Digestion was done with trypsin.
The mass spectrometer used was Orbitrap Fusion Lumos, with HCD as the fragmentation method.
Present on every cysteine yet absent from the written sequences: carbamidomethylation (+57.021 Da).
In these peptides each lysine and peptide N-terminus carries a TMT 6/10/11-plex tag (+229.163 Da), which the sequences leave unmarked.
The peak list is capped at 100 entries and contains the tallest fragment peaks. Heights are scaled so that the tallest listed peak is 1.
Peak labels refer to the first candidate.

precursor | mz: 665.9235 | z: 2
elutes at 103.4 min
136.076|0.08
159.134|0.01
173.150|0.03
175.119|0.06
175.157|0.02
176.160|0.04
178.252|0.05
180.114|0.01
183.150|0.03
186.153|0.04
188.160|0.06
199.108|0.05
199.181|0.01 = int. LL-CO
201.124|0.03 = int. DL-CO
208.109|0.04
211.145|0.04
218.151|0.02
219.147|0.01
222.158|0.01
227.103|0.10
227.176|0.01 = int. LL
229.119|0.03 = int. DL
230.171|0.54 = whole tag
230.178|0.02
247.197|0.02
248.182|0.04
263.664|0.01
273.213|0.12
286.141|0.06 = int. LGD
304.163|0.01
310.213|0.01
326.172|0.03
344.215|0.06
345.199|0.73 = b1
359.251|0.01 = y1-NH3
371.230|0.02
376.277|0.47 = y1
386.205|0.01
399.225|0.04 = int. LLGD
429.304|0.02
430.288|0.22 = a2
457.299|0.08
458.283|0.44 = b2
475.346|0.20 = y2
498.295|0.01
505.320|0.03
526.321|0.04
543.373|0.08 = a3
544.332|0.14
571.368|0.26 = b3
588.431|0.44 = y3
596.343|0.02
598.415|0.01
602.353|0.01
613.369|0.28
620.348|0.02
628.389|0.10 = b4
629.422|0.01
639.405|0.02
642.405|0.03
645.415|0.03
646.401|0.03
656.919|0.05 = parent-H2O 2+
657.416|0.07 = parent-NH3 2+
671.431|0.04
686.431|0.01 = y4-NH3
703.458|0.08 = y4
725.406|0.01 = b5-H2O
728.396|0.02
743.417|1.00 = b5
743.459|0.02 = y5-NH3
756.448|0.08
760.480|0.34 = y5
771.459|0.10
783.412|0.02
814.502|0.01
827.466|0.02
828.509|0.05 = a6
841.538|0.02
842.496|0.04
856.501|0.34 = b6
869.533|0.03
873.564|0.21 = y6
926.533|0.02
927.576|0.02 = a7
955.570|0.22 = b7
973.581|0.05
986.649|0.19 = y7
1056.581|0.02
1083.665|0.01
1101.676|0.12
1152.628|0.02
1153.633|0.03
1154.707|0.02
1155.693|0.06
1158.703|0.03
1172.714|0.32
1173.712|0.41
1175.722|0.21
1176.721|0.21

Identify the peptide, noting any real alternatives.
1. DLLGDLVK [99%]